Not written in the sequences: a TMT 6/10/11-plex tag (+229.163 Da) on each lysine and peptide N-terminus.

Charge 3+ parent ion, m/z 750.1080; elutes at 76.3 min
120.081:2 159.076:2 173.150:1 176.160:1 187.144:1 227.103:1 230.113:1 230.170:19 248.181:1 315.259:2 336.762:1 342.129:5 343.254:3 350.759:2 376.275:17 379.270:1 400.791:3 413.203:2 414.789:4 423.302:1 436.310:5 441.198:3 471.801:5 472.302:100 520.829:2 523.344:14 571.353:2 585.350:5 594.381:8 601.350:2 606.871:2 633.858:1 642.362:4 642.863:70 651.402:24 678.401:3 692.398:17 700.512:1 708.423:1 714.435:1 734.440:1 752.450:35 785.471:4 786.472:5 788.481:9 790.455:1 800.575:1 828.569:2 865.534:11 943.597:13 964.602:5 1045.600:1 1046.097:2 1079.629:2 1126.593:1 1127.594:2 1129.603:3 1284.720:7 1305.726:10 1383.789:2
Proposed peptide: LKGADPEDVITGAFK [0.99]
Modifications: only the fixed ones
Formula: C94[13C]12H173N20[15N]3O29
Explained intensity: 87%
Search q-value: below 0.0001
Taxon: Equus caballus
Fragment ions: 472.30 (b5²⁺) | 642.86 (b8²⁺) | 752.45 (y5) | 651.40 (y4) | 230.17 (intact tag) | 376.28 (y1) | 692.40 (b9²⁺) | 523.34 (y2) | 943.60 (b5) | 865.53 (y6) | 1305.73 (y10) | 594.38 (y3) | 1284.72 (b8) | 342.13 (int. DPE) | 964.60 (y7) | 585.35 (b7²⁺) | 414.79 (b4²⁺) | 343.25 (b1) | 441.20 (int. PEDV) | 1383.79 (b9) | 601.35 (int. KGAD) | 1079.63 (y8) | 350.76 (b2²⁺) | 159.08 (int. TG) | 828.57 (b4) | 315.26 (a1) | 120.08 (Imm-F) | 520.83 (b6²⁺) | 230.11 (int. TGA) | 790.46 (b11-H2O²⁺) | 700.51 (b2) | 379.27 (b3²⁺) | 633.86 (b8-H2O²⁺) | 734.44 (y5-H2O) | 227.10 (int. PE) | 800.58 (a4)

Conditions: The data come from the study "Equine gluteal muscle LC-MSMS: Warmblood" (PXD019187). The biological source of the sample is Equus caballus. Snap-frozen gluteal muscle in RIPA buffer; FASP trypsin digest; C18 desalting; TMT10 labelling, pooled; OFFGEL fractionation into 12 fractions; EASY-nLC 1200 C18 nano-LC; Q Exactive HF-X, top 20 HCD. Conditions of this sample: strain: Warmblood; material: gluteus medius muscle; mixed groups: myofibrillar myopathy and control horses in one TMT10 set; extract: RIPA buffer protein extract, tryptic peptides. Cleavage enzyme: trypsin.